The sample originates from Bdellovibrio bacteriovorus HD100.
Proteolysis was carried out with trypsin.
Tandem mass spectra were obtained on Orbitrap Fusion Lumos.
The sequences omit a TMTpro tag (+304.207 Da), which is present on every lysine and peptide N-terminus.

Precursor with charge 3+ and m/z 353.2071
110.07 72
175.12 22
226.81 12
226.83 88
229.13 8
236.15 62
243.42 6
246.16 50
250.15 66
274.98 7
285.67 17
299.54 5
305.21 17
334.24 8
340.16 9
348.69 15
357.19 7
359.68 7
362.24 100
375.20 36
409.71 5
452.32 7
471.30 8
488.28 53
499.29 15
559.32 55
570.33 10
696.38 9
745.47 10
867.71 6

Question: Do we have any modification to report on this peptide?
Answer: None to report.

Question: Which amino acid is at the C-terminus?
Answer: Arginine [R].

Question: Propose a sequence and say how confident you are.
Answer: {"GHAIEAR": 0.99}

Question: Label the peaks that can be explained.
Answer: 110.07 Imm-H; 175.12 y1; 229.13 y2-NH3; 246.16 y2; 250.15 b2(2+); 285.67 b3(2+); 305.21 cleaved tag; 334.24 a1; 348.69 y6(2+); 357.19 y3-H2O; 362.24 b1; 375.20 y3; 471.30 a2; 488.28 y4; 499.29 b2; 559.32 y5; 570.33 b3; 696.38 y6

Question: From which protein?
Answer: Pyruvate carboxylase (Bd3861, Q6MGR3), residues 335 to 341.